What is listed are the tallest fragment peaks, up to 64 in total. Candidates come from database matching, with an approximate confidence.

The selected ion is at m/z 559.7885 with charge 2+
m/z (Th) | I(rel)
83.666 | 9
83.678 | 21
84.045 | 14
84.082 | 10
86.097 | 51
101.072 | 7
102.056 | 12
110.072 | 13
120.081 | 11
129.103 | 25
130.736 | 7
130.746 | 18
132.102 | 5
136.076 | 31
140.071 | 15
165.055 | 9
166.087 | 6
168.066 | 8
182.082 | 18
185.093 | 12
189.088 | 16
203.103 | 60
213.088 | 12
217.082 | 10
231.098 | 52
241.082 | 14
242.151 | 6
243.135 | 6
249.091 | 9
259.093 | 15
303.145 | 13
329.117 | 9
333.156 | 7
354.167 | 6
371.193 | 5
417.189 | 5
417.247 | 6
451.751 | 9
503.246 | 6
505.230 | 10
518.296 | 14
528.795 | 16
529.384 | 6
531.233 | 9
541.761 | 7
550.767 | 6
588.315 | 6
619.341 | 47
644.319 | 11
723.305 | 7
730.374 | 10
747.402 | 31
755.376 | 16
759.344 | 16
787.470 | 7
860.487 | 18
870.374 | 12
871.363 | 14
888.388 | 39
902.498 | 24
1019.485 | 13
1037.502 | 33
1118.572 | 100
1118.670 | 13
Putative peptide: EELQTTREL
Assignment confidence: 0.99
Precursor error: +0.8 ppm | Backbone bonds with an ion: 6 of 8 | Protein: Clustered mitochondria protein homolog (CLUH, O75153) | Location: 359-367 | Measured neutral mass: 1117.562 Da
Assigned peaks:
84.045  imm(E-H2O)
86.097  imm(L/I)
101.072  imm(Q)
102.056  a1
132.102  y1
231.098  a2
241.082  b2-H2O
243.135  y2-H2O
259.093  b2
354.167  b3-H2O
371.193  int(ELQ)
417.247  y3
518.296  y4
619.341  y5
730.374  y6-NH3
747.402  y6
860.487  y7
1118.572  precursor

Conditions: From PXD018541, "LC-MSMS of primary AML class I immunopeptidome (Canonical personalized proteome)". Organism(s): Homo sapiens. Sample conditions: material: xenograft tumor from NSG mouse; clinical group: acute myeloid leukemia; extract: MHC class I peptides. The workflow contained no protease digestion step. The peptides were measured on Q Exactive HF.